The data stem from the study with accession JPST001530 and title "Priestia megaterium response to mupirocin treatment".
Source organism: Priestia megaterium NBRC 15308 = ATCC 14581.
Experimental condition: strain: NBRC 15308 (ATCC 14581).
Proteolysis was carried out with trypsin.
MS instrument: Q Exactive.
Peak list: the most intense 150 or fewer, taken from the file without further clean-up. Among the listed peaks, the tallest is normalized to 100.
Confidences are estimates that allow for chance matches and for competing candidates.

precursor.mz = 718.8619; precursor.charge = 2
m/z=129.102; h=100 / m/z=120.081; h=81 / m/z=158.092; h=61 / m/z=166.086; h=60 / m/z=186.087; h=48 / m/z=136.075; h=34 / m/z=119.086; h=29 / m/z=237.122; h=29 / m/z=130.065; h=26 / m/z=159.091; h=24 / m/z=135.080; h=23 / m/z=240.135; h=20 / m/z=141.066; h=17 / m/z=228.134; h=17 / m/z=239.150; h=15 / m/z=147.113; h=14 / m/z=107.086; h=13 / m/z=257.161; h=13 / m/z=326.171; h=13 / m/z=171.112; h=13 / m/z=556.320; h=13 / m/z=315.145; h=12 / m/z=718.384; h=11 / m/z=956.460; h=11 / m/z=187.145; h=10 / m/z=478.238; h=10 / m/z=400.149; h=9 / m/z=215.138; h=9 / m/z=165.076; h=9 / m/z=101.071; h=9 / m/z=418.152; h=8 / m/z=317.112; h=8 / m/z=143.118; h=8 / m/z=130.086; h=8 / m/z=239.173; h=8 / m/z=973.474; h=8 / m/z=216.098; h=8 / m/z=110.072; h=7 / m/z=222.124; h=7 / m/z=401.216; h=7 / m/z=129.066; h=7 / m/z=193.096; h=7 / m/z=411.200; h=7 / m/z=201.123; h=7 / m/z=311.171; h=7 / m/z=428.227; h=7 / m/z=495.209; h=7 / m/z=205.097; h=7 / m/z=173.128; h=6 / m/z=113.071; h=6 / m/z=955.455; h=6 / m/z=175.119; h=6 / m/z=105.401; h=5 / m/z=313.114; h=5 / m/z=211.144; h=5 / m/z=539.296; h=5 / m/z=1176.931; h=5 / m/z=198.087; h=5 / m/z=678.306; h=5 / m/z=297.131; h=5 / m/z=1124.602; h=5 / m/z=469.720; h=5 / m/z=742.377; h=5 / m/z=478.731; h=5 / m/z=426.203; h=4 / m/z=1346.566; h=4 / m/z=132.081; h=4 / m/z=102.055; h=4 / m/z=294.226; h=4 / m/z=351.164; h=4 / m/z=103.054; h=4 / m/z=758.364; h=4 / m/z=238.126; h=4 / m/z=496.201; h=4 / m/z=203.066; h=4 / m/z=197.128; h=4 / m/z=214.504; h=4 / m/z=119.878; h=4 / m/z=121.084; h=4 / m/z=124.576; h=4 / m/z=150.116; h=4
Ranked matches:
1. KQWLSDNTLNAF (prob. 99%)
PTMs: none
Elemental formula: C65H97N17O20
Calculated mass: 1435.7096 Da
Precursor error: -0.2 ppm
Cleavages seen: 6 of 11
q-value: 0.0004
Species: Priestia megaterium
Neutral mass: 1435.709 Da
Order taken from the database: K1-Q2, W3-L4, S5-T8
Ion assignments:
* 166.09 = y1
* 237.12 = y2
* 351.16 = y3
* 257.16 = b2
* 556.32 = b4
* 973.47 = b8
* 239.15 = b2-H2O
* 240.14 = b2-NH3
* 539.30 = b4-NH3
* 955.46 = b8-H2O
* 956.46 = b8-NH3
* 478.24 = b8-H2O++
* 478.73 = b8-NH3++
* 418.15 = SDNT internal
* 428.23 = QWL internal
* 101.07 = immonium Q
* 120.08 = immonium F
* 159.09 = immonium W
* 121.08 = immonium F M+1
* 238.13 = y2 M+1